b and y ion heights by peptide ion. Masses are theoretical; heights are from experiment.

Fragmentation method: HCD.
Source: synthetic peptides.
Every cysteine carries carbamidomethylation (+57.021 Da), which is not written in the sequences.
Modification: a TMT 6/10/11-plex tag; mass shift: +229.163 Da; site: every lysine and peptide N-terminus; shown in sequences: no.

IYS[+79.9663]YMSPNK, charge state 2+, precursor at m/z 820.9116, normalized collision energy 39
343.254 Th, 1000 <b1>
376.276 Th, 580 <y1>
490.319 Th, 80 <y2>
506.318 Th, 290 <b2>
587.371 Th, 900 <y3>
674.403 Th, 450 <y4>
805.444 Th, 170 <y5>
968.507 Th, 50 <y6>

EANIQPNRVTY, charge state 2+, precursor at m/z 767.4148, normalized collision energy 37
182.081 Th, 300 <y1>
283.129 Th, 70 <y2>
359.213 Th, 340 <b1>
430.250 Th, 190 <b2>
544.293 Th, 650 <b3>
576.820 Th, 280 <b8^2>
626.354 Th, 70 <b9^2>
657.377 Th, 530 <b4>
676.878 Th, 90 <b10^2>
749.394 Th, 370 <y6>
785.435 Th, 1000 <b5>
877.453 Th, 100 <y7>
990.537 Th, 120 <y8>
996.531 Th, 80 <b7>
1104.580 Th, 130 <y9>
1175.617 Th, 420 <y10>

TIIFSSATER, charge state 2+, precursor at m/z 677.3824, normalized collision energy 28
175.119 Th, 1000 <y1>
331.218 Th, 760 <b1>
444.302 Th, 700 <b2>
557.386 Th, 650 <b3>
650.310 Th, 260 <y6>
704.454 Th, 420 <b4>
791.486 Th, 190 <b5>
797.379 Th, 660 <y7>
878.518 Th, 110 <b6>
910.463 Th, 740 <y8>
949.556 Th, 350 <b7>
1023.547 Th, 760 <y9>
1050.603 Th, 260 <b8>
1179.646 Th, 580 <b9>